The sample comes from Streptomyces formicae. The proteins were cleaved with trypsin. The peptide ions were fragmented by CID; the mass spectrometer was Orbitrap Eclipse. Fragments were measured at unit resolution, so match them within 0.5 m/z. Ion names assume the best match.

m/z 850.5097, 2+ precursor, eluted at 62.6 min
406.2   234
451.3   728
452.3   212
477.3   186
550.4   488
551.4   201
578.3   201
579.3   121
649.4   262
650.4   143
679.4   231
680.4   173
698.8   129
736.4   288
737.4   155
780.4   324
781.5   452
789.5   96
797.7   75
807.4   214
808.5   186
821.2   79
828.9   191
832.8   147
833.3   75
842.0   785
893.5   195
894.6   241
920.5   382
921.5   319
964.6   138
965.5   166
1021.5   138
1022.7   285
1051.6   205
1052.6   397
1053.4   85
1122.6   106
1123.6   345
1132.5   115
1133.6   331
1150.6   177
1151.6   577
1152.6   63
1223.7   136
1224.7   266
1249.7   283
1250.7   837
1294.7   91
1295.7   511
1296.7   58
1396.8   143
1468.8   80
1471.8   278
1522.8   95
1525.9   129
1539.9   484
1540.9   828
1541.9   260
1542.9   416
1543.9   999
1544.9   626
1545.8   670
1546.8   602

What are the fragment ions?
451.3 y1 +K[+304.2071], 550.4 y2 +V, 679.4 y3 +E, 780.4 y4 +T, 893.5 y5 +L, 964.6 y6 +A, 1051.6 y7 +S, 1122.6 y8 +A, 1223.7 y9 +T, 1294.7 y10 +A, 406.2 b1 +[+304.2071]-T, 477.3 b2 +A, 578.3 b3 +T, 649.4 b4 +A, 736.4 b5 +S, 807.4 b6 +A, 920.5 b7 +L, 1021.5 b8 +T, 1150.6 b9 +E, 1249.7 b10 +V, 1132.5 b9-18, 452.3 y1+i, 551.4 y2+i, 650.4 b4+i, 737.4 b5+i

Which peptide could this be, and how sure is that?
[+304.2071]-TATASALTEVK[+304.2071], 99%

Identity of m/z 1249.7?
mz=1249.7; ion=b10; description=the first 10 residues (TATASALTEV), charge 1+